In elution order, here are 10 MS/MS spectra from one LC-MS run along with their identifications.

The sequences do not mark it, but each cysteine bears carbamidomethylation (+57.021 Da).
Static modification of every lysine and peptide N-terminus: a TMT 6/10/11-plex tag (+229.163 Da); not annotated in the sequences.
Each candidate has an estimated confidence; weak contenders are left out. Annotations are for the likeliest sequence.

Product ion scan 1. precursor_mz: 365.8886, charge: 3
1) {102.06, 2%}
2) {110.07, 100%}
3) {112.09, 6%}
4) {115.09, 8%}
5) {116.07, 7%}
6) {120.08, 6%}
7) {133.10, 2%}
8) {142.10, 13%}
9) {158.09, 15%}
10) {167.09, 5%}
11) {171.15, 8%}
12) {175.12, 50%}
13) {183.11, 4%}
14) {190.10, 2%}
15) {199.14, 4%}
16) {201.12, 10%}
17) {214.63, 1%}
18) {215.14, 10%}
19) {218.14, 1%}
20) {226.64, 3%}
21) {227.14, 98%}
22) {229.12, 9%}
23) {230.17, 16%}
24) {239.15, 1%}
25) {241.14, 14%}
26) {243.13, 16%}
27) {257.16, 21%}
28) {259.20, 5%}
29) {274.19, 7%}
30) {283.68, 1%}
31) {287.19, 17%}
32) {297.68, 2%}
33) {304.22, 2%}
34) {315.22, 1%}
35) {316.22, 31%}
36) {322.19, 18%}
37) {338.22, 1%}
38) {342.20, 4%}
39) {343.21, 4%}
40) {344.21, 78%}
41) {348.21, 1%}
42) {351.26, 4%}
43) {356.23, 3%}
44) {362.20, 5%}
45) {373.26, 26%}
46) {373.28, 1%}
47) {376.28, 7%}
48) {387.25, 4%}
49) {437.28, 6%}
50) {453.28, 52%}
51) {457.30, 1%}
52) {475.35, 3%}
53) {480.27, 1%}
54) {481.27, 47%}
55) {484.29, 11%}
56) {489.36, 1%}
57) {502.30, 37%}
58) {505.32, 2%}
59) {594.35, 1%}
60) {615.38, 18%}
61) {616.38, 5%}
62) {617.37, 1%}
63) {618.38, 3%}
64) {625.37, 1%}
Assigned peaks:
102.06  imm. E
110.07  imm. H
112.09  imm. R-NH3
158.09  y1-NH3
171.15  internal VV-CO
175.12  y1
199.14  internal VV
201.12  internal EV-CO
215.14  internal LE-CO
229.12  internal EV
230.17  intact tag
241.14  b3 2+
243.13  internal LE
257.16  y2-NH3
259.20  a1
274.19  y2
287.19  b1
297.68  b4 2+
316.22  a2
342.20  internal LEV
344.21  b2
356.23  y3-NH3
362.20  b5 2+
373.26  y3
453.28  a3
481.27  b3
484.29  y4-H2O
502.30  y4
594.35  b4
615.38  y5
Assignment: GGHLEVVR (99%)
Elemental formula: C45[13C]4H83N14[15N]O13
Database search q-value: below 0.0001
Protein's organism: Mus musculus

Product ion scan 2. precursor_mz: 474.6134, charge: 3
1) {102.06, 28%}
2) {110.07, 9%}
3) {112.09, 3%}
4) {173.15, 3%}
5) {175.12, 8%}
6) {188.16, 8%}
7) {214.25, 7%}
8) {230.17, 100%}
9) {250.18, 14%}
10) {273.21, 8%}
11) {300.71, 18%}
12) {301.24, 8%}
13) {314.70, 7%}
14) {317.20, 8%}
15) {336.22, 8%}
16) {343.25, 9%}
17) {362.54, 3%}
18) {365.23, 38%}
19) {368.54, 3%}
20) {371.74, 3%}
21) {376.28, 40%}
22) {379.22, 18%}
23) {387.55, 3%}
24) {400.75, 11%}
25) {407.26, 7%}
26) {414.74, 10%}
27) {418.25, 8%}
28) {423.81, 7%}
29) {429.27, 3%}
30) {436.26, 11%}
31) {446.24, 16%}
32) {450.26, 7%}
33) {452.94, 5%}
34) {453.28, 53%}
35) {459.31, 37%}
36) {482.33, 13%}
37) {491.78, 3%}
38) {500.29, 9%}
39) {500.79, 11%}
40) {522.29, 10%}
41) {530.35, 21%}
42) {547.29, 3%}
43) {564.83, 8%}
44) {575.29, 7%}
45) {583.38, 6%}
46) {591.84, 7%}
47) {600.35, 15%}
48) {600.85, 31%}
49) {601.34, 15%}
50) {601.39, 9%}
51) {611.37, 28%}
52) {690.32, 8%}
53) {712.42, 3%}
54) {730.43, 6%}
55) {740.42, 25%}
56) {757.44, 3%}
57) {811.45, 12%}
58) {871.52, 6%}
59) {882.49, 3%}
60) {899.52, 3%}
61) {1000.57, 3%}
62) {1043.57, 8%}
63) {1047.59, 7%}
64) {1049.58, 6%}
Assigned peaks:
102.06  imm. E
112.09  imm. R-NH3
230.17  intact tag
250.18  b2 2+
314.70  b3 2+
343.25  b1
376.28  y1
379.22  b4 2+
414.74  b5 2+
450.26  b6 2+
453.28  precursor-CH4SO 3+
459.31  y2-CH4SO
482.33  b2-NH3
530.35  y3-CH4SO
601.39  y4-CH4SO
611.37  b3-NH3
730.43  y5-CH4SO
740.42  b4-NH3
757.44  b4
811.45  b5-NH3
871.52  a6
882.49  b6-NH3
899.52  b6
Assignment: LREEAAM[Oxidation]K (99%)
Elemental formula: C55[13C]8H110N14[15N]2O18S
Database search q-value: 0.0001
Protein's organism: Mus musculus

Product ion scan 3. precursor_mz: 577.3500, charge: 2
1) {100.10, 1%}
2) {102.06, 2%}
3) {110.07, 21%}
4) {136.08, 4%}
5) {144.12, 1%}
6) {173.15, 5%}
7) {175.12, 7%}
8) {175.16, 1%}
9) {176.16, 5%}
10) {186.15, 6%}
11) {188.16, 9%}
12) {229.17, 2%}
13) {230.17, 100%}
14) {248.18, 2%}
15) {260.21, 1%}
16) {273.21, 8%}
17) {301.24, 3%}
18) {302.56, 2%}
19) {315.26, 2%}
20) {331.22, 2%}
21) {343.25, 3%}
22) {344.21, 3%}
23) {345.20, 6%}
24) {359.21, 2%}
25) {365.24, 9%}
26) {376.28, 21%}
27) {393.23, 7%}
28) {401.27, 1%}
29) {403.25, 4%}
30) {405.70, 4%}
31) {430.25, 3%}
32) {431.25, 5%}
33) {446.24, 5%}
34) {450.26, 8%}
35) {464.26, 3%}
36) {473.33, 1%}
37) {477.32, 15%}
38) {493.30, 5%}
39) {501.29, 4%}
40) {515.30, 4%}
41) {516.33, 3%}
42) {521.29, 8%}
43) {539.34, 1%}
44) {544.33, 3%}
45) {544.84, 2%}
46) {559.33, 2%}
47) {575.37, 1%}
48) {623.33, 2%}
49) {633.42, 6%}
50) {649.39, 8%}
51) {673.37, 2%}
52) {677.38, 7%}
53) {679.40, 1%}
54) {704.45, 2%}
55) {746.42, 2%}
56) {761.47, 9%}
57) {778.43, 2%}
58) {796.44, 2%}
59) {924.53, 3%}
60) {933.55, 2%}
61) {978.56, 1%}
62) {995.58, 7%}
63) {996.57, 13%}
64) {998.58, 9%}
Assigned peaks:
136.08  imm. Y
230.17  intact tag
344.21  y5-NH3 2+
365.24  a1
376.28  y1
393.23  b1
450.26  b2
477.32  y2
493.30  a3
521.29  b3
633.42  y4
649.39  a5
677.38  b5
704.45  y5
761.47  y6
778.43  b6
Assignment: YGAGVTK (90%)
Elemental formula: C47[13C]8H90N10[15N]2O14
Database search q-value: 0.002
Protein's organism: Mus musculus

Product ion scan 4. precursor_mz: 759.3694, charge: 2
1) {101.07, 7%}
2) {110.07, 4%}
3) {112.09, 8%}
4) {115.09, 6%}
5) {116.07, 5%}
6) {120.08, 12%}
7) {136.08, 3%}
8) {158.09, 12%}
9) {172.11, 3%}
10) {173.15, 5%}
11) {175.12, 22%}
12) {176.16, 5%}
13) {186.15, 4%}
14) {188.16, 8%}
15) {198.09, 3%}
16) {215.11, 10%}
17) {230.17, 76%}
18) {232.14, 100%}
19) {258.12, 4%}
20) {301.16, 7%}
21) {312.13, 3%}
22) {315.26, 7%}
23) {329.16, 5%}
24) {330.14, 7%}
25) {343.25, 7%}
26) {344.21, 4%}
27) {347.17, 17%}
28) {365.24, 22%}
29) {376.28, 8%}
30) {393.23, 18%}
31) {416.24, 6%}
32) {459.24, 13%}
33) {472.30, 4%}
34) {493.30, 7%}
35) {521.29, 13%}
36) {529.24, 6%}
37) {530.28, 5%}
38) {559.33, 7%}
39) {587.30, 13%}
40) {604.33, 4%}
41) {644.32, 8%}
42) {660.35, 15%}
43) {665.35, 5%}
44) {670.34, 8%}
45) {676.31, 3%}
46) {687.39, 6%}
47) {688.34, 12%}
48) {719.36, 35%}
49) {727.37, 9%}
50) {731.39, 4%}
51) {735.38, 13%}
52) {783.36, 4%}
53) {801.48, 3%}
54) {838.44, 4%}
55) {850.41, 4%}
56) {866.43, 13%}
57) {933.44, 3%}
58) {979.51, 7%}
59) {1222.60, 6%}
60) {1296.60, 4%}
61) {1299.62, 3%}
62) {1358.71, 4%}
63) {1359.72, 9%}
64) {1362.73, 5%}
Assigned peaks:
101.07  imm. Q
112.09  imm. R-NH3
120.08  imm. F
136.08  imm. Y
158.09  y1-NH3
175.12  y1
215.11  y2-NH3
230.17  intact tag
232.14  y2
329.16  y3-H2O
330.14  y3-NH3
347.17  y3
365.24  a1
393.23  b1
493.30  a2
521.29  b2
604.33  b3-CH4SO
719.36  b4-CH4SO
727.37  precursor-CH4SO 2+
735.38  y6
783.36  b4
850.41  y7
866.43  b5-CH4SO
933.44  y8-CH4SO
979.51  b6-CH4SO
1222.60  b8-CH4SO
Assignment: YQM[Oxidation]DFLQDGR (99%)
Elemental formula: C63[13C]4H101N16[15N]O21S
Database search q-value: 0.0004
Protein's organism: Mus musculus

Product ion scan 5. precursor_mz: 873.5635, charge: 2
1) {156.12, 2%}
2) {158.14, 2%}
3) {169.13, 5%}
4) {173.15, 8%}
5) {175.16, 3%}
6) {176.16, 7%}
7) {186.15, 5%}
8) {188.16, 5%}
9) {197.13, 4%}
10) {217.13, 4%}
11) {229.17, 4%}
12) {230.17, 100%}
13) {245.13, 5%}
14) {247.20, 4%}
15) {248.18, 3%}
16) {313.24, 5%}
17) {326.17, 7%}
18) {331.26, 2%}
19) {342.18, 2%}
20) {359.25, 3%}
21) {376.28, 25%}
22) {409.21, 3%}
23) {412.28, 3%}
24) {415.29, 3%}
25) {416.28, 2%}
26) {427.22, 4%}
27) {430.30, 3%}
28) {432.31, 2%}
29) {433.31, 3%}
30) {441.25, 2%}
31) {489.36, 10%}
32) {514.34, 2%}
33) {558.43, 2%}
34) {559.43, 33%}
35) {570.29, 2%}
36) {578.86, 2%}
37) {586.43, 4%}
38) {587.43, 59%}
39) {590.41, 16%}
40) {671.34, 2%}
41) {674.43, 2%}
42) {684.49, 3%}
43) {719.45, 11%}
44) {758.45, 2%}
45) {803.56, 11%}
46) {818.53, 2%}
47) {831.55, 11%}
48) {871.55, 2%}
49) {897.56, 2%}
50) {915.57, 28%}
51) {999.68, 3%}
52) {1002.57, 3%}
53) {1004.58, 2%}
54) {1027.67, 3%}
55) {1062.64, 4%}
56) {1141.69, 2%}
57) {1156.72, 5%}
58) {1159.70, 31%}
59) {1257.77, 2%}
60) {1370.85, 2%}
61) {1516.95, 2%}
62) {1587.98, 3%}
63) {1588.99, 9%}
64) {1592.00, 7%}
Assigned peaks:
169.13  internal PV-CO
197.13  internal PV
217.13  internal PF-CO
230.17  intact tag
245.13  internal PF
326.17  internal PVE
342.18  internal PFP
359.25  y1-NH3
376.28  y1
427.22  internal PVET
441.25  internal PFPV
489.36  y2
514.34  b5 2+
559.43  a1
570.29  internal PFPVE
578.86  b6 2+
587.43  b1
590.41  y3
671.34  internal PFPVET
684.49  b2
719.45  y4
803.56  a3
818.53  y5
831.55  b3
897.56  y6-H2O
915.57  y6
999.68  a5
1027.67  b5
1062.64  y7
1141.69  y8-H2O
1156.72  b6
1159.70  y8
1257.77  b7
1370.85  b8
Assignment: KPFPVETLK (99%)
Elemental formula: C75[13C]12H143N14[15N]3O19
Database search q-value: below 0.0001
Protein's organism: Mus musculus

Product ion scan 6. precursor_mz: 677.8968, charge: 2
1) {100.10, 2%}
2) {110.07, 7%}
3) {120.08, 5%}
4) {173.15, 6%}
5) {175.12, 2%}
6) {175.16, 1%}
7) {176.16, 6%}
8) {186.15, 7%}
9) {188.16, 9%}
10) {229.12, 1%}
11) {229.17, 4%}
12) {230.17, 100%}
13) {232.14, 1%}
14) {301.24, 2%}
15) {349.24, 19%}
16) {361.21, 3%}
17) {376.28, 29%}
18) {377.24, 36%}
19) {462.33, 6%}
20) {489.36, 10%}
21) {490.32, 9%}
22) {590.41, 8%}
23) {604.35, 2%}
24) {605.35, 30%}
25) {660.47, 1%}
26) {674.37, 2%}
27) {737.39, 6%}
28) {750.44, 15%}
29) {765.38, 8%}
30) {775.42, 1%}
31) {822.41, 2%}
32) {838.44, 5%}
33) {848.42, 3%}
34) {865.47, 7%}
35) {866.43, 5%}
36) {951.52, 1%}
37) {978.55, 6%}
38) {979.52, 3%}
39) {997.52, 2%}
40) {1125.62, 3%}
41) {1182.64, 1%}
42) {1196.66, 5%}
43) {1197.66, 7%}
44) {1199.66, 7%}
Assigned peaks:
120.08  imm. F
229.12  internal ID
230.17  intact tag
349.24  a1
376.28  y1
377.24  b1
462.33  a2
489.36  y2
490.32  b2
590.41  y3
605.35  b3
737.39  a4
750.44  y4
765.38  b4
838.44  a5
848.42  b5-H2O
865.47  y5
866.43  b5
951.52  a6
978.55  y6
979.52  b6
Assignment: FIDCTLK (99%)
Elemental formula: C56[13C]8H105N11[15N]2O16S
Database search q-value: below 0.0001
Protein's organism: Mus musculus

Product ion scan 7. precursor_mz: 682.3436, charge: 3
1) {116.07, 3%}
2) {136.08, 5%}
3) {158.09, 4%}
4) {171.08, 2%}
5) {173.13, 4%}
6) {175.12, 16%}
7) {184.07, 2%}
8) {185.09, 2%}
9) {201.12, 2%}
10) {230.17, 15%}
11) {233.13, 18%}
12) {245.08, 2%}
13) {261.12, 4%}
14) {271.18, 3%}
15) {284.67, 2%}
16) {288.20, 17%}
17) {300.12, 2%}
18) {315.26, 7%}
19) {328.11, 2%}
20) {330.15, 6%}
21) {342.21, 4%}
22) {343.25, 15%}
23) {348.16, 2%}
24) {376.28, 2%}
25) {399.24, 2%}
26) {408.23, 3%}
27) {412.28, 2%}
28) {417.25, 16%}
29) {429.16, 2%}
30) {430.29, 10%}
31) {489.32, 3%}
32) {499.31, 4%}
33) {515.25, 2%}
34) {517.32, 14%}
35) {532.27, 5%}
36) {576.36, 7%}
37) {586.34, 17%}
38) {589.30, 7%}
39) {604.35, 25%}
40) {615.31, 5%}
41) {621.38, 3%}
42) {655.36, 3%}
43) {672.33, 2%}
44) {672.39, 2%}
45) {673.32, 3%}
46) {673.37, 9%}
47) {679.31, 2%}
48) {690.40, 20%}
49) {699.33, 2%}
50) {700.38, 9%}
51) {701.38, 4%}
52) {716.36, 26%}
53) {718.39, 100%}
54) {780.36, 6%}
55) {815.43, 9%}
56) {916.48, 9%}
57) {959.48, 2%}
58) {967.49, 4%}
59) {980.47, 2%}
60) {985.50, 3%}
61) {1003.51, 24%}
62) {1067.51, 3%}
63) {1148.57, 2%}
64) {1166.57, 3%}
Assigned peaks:
136.08  imm. Y
158.09  y1-NH3
173.13  internal TV-CO
175.12  y1
201.12  internal TV
230.17  intact tag
233.13  internal PY-CO
245.08  internal DE
261.12  internal PY
271.18  y2-NH3
288.20  y2
315.26  a1
330.15  internal PYS-H2O
343.25  b1
348.16  internal PYS
399.24  y3-H2O
412.28  b2-H2O
417.25  y3
430.29  b2
489.32  a3
499.31  b3-H2O
515.25  y4-NH3
517.32  b3
532.27  y4
576.36  a4
586.34  b4-H2O
604.35  b4
615.31  y5-CH4SO
679.31  y5
690.40  a5
700.38  b5-H2O
716.36  y6-CH4SO
718.39  b5
780.36  y6
815.43  y7-CH4SO
916.48  y8-CH4SO
980.47  y8
1003.51  y9-CH4SO
1067.51  y9
1166.57  y10-CH4SO
Assignment: ISSSNPYSTVTM[Oxidation]DELR (99%)
Elemental formula: C83[13C]4H142N21[15N]O32S
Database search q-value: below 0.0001
Protein's organism: Mus musculus

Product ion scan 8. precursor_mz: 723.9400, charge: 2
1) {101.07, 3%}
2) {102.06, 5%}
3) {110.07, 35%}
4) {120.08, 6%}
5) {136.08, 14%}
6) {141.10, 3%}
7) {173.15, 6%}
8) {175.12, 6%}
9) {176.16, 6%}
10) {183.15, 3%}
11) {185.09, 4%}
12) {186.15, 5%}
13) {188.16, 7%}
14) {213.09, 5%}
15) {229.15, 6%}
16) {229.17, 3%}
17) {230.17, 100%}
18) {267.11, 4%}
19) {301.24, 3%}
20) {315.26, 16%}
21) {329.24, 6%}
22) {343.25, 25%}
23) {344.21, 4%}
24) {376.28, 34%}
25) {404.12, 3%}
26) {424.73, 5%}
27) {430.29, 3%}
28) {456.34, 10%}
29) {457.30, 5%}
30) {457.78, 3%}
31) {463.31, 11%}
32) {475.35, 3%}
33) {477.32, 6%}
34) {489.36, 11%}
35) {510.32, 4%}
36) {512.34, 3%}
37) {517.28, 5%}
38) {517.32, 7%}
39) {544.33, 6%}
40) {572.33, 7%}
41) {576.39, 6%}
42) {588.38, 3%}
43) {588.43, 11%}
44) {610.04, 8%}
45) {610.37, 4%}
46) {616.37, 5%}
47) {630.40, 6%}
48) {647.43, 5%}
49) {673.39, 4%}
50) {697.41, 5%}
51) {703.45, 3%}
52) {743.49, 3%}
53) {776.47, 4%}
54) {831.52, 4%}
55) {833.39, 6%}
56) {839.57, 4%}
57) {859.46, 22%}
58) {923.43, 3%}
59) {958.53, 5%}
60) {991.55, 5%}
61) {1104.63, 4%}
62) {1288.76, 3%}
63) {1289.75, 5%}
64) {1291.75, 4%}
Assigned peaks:
230.17  intact tag
315.26  a1
343.25  b1
376.28  y1
404.12  internal CGAD
456.34  b2
489.36  y2
588.38  a3
588.43  y3
616.37  b3
673.39  b4
703.45  y4
831.52  y6
859.46  b6
958.53  b7
991.55  y7
1104.63  y8
Assignment: LLCGADVLK (90%)
Elemental formula: C59[13C]8H117N13[15N]2O17S
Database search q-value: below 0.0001
Protein's organism: Mus musculus

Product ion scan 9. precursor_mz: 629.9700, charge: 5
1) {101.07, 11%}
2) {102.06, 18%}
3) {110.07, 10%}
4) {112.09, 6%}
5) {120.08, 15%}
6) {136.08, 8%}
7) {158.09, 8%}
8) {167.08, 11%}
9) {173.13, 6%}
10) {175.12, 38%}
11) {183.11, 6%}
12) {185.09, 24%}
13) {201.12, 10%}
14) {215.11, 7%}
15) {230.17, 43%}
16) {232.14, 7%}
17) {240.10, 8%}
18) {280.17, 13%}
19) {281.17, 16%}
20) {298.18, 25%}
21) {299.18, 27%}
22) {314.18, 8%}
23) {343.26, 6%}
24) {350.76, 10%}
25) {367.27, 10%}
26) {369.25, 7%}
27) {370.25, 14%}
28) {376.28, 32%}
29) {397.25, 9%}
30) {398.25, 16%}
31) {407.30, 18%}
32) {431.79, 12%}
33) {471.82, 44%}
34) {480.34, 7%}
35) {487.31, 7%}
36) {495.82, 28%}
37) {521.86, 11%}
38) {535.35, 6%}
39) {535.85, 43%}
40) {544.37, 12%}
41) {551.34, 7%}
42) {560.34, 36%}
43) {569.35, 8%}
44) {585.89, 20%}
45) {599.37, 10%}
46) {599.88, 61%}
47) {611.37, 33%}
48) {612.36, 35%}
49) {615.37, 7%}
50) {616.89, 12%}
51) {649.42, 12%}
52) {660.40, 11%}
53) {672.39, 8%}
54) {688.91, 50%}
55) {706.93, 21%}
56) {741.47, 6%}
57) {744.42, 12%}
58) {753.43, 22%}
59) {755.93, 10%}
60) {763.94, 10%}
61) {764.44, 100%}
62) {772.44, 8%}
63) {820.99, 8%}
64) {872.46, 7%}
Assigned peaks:
101.07  imm. Q
102.06  imm. E
173.13  internal SL-CO
183.11  internal SL-H2O
201.12  internal SL
230.17  intact tag
343.26  b1
350.76  b2 2+
367.27  y2 2+
376.28  y1
407.30  b3 2+
431.79  y3 2+
471.82  b4 2+
487.31  y4-NH3 2+
495.82  y4 2+
535.85  b5 2+
551.34  y5-H2O 2+
560.34  y5 2+
599.88  b6 2+
615.37  internal QEK
616.89  y6 2+
649.42  b7 2+
660.40  y7 2+
688.91  y8 2+
706.93  b8 2+
753.43  y9 2+
755.93  b9-NH3 2+
764.44  b9 2+
820.99  b10 2+
Assignment: IKLEQQVDDLEGSLEQEKK (99%)
Elemental formula: C127[13C]16H241N29[15N]4O44
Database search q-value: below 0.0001

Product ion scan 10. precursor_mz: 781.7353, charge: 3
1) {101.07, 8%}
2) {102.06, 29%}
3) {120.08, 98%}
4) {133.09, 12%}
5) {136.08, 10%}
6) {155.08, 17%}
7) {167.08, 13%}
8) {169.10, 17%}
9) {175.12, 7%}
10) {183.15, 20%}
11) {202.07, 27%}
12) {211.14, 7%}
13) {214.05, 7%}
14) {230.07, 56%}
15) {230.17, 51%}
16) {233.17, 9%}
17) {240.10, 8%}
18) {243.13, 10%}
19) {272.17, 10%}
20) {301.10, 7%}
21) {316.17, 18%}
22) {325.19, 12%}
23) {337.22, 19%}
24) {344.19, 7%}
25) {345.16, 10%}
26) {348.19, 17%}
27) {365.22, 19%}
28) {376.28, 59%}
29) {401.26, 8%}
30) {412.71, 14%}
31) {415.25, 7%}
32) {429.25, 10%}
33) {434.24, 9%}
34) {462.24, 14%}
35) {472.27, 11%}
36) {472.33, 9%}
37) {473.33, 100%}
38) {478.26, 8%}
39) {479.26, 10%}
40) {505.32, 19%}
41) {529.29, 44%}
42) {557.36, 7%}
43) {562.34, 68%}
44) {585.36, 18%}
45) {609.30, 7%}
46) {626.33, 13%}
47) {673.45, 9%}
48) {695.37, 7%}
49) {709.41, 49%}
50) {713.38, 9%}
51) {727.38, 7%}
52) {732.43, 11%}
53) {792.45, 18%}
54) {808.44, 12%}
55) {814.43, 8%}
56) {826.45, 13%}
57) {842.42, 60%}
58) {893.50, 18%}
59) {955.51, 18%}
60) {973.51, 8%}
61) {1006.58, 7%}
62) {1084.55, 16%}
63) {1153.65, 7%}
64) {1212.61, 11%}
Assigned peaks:
101.07  imm. Q
102.06  imm. E
120.08  imm. F
175.12  y1
230.17  intact tag
272.17  y2
472.27  b2
557.36  a3
585.36  b3
732.43  b4
Assignment: QNLFQEADDFLCTFLPR (85%) / something unlisted (15%)
Elemental formula: C103[13C]4H160N25[15N]O31S
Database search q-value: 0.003
Protein's organism: Mus musculus

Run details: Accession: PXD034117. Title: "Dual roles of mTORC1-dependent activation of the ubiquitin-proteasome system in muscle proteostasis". Sample: Mus musculus. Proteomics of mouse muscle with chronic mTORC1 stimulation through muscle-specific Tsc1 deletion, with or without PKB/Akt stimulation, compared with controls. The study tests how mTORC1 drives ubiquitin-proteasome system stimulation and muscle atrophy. Sample conditions: material: skeletal muscle. Peptides were produced with trypsin as the protease. Instrument for these spectra: Q Exactive HF.